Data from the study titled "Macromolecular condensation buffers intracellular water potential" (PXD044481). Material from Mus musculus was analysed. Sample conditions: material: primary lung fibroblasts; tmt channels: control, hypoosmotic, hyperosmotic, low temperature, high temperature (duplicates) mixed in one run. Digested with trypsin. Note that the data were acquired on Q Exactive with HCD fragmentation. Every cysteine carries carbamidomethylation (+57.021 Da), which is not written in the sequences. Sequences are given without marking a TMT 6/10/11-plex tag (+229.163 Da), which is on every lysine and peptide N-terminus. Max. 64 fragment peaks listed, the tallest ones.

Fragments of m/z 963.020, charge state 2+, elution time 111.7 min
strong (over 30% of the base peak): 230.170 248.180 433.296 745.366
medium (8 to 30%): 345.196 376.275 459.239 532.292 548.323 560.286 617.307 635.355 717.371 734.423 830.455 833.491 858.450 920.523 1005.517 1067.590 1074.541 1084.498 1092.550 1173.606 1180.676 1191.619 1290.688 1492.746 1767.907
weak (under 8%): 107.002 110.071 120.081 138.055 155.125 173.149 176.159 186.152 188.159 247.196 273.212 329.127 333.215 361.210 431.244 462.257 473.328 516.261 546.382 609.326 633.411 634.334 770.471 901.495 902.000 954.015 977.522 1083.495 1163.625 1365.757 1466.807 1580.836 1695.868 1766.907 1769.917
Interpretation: DNTGQIFSVVSN[Deamidated]GK, probability 0.99
Chemical formula: C78[13C]8H139N19[15N]2O28 | Matched intensity: 78% | Bond coverage: 13 of 13 | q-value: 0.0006 | Source protein: Thrombospondin-1 (Thbs1, P35441) | Order not shown by the fragments: none
Fragment matches:
120.081 → immonium F
230.170 → whole tag
345.196 → b1
376.275 → y1
431.244 → a2
433.296 → y2
459.239 → b2
532.292 → a3
548.323 → y3
560.286 → b3
617.307 → b4
635.355 → y4
717.371 → a5
734.423 → y5
745.366 → b5
830.455 → a6
833.491 → y6
858.450 → b6
920.523 → y7
954.015 → precursor-18^2
977.522 → a7
1005.517 → b7
1067.590 → y8
1074.541 → b8-18
1092.550 → b8
1163.625 → a9
1173.606 → b9-18
1180.676 → y9
1191.619 → b9
1290.688 → b10
1365.757 → y11
1466.807 → y12
1492.746 → b12
1580.836 → y13